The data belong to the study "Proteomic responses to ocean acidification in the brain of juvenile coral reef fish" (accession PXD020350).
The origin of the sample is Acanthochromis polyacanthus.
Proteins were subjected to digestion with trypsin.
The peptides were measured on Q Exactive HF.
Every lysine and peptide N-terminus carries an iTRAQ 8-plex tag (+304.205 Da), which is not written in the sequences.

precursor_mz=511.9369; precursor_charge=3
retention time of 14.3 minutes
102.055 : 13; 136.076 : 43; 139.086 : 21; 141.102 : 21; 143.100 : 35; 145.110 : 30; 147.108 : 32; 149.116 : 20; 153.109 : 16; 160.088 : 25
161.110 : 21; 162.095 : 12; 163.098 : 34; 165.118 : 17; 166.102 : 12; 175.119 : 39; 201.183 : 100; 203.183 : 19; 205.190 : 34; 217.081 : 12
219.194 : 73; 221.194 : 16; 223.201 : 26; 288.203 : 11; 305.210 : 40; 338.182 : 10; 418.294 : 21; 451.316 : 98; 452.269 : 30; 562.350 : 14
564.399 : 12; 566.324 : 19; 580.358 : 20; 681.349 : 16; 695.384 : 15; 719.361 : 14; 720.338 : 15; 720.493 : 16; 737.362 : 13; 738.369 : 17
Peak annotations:
451.316  y1
580.358  y2
695.384  y3
566.324  b2
681.349  b3
738.369  b4
562.350  y2-H2O
102.055  immonium E
305.210  cleaved tag
Potential peptides:
- FNDGTDEK (confidence 99%)
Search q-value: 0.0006
Neutral mass: 1532.789 Da
Residues the ladder does not order: F1-N2